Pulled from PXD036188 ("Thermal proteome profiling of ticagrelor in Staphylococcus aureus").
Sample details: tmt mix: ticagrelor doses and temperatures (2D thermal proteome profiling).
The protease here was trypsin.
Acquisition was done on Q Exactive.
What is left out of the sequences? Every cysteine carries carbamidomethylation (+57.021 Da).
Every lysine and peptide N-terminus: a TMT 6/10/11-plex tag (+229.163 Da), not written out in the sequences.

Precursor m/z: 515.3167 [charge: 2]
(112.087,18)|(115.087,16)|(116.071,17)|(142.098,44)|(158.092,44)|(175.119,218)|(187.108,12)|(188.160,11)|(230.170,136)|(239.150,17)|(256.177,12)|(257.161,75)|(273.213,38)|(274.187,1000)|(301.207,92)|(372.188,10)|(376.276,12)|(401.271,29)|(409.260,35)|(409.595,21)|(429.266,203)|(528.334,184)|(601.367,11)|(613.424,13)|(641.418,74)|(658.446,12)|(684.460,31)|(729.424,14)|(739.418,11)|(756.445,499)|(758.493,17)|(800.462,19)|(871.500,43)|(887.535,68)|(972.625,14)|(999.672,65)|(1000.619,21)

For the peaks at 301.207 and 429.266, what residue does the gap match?
Subtraction gives 128.059, which matches the residue mass of glutamine (Q) (128.059).

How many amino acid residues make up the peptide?
7 residues long.

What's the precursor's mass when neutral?
(m/z − 1.00728) × 2 = 1028.619 Da.

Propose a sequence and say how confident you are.
AQVIDVR, 0.99

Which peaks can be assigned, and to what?
175.119 y1, 274.187 y2, 601.367 y5, 729.424 y6, 301.207 b1, 429.266 b2, 528.334 b3, 641.418 b4, 756.445 b5, 158.092 y1-NH3, 256.177 y2-H2O, 257.161 y2-NH3, 372.188 y3-NH3, 739.418 b5-NH3, 273.213 a1, 401.271 a2, 613.424 a4, 112.087 Imm-R-NH3, 230.170 whole tag

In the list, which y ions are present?
y1, y2, y5 and y6.

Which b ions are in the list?
b1, b2, b3, b4 and b5.